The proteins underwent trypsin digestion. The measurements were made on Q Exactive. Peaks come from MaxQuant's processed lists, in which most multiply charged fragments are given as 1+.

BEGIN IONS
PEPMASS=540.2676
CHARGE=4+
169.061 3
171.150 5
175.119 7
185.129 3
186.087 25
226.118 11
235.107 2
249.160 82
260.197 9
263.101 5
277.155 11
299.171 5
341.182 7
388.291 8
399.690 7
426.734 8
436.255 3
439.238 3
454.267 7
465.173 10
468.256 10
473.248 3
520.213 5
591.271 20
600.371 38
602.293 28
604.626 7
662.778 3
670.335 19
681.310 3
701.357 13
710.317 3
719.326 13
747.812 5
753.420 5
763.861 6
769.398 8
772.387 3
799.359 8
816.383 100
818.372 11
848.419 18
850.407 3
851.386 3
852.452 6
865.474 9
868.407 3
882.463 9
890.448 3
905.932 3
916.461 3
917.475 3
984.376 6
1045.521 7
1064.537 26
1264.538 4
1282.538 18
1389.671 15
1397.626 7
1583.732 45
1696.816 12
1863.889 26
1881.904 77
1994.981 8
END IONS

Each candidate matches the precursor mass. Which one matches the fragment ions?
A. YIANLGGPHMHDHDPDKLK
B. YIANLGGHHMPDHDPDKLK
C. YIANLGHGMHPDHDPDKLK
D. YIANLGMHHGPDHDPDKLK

C, peptide YIANLGHGMHPDHDPDKLK. Matches (b and y ions) = 12 for A, 13 for B, 15 for C and 13 for D.

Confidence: 99%
Peak assignments: 260.197 -> y2; 388.291 -> y3; 600.371 -> y5; 852.452 -> y7; 426.734 -> y7²⁺; 1064.537 -> y9; 1389.671 -> y12; 763.861 -> y13²⁺; 1583.732 -> y14; 1696.816 -> y15; 905.932 -> y16²⁺; 1881.904 -> y17; 1994.981 -> y18; 277.155 -> b2; 769.398 -> b7; 1863.889 -> y17-H2O; 249.160 -> a2; 185.129 -> internal IA; 186.087 -> internal AN; 299.171 -> internal IAN; 341.182 -> internal PDK; 454.267 -> internal PDKL; 465.173 -> internal PDHD